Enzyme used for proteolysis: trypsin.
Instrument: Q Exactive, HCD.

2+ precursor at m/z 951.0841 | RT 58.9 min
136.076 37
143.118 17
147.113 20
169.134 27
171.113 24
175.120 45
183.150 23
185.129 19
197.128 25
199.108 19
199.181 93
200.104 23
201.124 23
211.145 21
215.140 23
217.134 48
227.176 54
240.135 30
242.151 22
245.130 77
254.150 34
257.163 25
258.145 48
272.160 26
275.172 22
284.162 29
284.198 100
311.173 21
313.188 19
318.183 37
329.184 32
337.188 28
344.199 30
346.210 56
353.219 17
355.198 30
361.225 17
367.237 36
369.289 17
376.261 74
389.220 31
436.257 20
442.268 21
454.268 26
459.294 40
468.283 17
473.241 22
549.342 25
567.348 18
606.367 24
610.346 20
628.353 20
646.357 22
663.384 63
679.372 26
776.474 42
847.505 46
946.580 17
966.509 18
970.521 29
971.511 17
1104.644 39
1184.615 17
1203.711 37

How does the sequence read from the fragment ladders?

Taking the precursor at m/z 951.0841 with its charge of 2+, we get a neutral mass of 1900.154 Da.

Series: y; read from: C-terminus; start: water plus a proton (19.018):
y1 147.113: +128.095 = K
y2 275.172: +128.059 = Q
y3 346.210: +71.038 = A
y4 459.294: +113.084 = L/I
y5 606.367: +147.073 = F
y6 663.384: +57.017 = G
y7 776.474: +113.090 = L/I
y8 847.505: +71.031 = A
y9 946.580: +99.075 = V
y11 1104.644: +158.064 = perhaps A + S, or G + T (order unknown)
y12 1203.711: +99.067 = V
Final y -> MH+: 697.45 = a stretch of undetermined residues

b ions read from the N-terminal end; the starting point is a proton (1.007):
b2 227.176: +226.169 = maybe L/I + L/I
b3 284.198: +57.022 = G

Across the two ladders, b 284.198 to the complement of y 1203.711: 414.26 = a stretch of undetermined residues

The steps fix [226.169]G[414.26]V[158.064]VALGFLAQK, where a mass stands for residues that they leave open. L stands for leucine or isoleucine, which have the same mass.

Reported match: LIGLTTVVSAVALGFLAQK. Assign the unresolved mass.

- LI: calculated 226.168, observed 226.169
- LTTV: calculated 414.248, observed 414.26
- SA: calculated 158.069, observed 158.064
The peptide's calculated mass is 1900.140 Da.

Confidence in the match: 0.99
Explained peaks: y1 147.113, a2 199.181, b2 227.176, int. AVA 242.151, int. GLT-H2O 254.150, y2-H2O 257.163, y2-NH3 258.145, int. GLT 272.160, y2 275.172, b3 284.198, int. LAQ 313.188, int. LGF 318.183, y3-NH3 329.184, y3 346.210, int. ALGF 389.220, y4-NH3 442.268, y4 459.294, y5 606.367, y6-NH3 646.357, y6 663.384, y7 776.474, y8 847.505, y9 946.580, y11 1104.644, y12 1203.711